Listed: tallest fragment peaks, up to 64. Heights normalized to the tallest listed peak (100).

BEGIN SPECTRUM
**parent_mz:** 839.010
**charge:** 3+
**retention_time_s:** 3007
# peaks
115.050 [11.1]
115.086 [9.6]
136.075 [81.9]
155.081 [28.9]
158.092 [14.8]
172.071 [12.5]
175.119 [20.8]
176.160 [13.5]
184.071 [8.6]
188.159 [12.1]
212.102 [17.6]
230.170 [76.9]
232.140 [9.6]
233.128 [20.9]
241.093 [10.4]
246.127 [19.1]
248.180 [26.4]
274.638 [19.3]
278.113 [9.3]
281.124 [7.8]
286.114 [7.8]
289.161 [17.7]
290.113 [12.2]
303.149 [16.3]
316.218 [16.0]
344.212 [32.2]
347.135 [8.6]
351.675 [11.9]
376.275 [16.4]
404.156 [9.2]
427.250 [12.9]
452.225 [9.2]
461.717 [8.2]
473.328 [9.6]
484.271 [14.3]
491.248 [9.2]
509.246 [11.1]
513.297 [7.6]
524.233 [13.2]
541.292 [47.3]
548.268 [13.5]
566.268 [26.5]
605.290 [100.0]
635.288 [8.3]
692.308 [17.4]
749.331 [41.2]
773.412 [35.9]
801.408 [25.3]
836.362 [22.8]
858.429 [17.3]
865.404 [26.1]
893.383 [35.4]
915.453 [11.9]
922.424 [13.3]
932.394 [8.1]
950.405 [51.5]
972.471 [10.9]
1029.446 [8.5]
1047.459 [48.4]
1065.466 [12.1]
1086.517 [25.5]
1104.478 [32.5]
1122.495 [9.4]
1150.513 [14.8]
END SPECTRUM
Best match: (tmt)-NM(ox)GGPYGGGNYGPGGSGGS(ph)GGYGGR (strong)
PTMs: a TMT 6/10/11-plex tag on the N-terminus, oxidation on M2 and phosphorylation on S19 | Formula: C98[13C]4H149N31[15N]O39PS | Theoretical neutral mass: 2514.0223 Da | Cleavages seen: 13 of 24 | Protein's organism: Homo sapiens | Stretches of unproven order: P5-Y6, G8-N10, Y11-S19
Annotated peaks: 605.290 = b4; 136.075 = imm Y; 230.170 = whole tag; 950.405 = y12-H3PO4; 1047.459 = y13-H3PO4; 541.292 = b4-CH4SO; 749.331 = y9-H3PO4; 893.383 = y11-H3PO4; 1104.478 = y14-H3PO4; 344.212 = b1; 155.081 = internal-GP; 566.268 = y6; 865.404 = b6; 1086.517 = b10-CH4SO; 801.408 = b6-CH4SO; 836.362 = y10-H3PO4; 175.119 = y1; 289.161 = y3; 212.102 = internal-GGP; 692.308 = y8-H3PO4; 858.429 = b7-CH4SO; 316.218 = a1; 158.092 = y1-NH3; 1150.513 = b10; 484.271 = b3-CH4SO; 548.268 = b3; 922.424 = b7; 524.233 = y13-H3PO4 2+; 427.250 = b2-CH4SO; 172.071 = internal-GN; 915.453 = b8-CH4SO; 115.050 = internal-GG; 509.246 = y5; 972.471 = b9-CH4SO; 232.140 = y2; 278.113 = internal-NY; 452.225 = y4; 491.248 = b2; 635.288 = y7-H3PO4; 286.114 = internal-GGGN

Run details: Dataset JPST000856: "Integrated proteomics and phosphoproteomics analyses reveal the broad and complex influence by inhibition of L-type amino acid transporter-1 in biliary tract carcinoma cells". Sample organism: Homo sapiens. Recorded for this sample: strain: KKU-213; material: biliary tract cancer cells; extract: IMAC phosphopeptide enrichment. Proteolysis: trypsin. These spectra were measured on Q Exactive.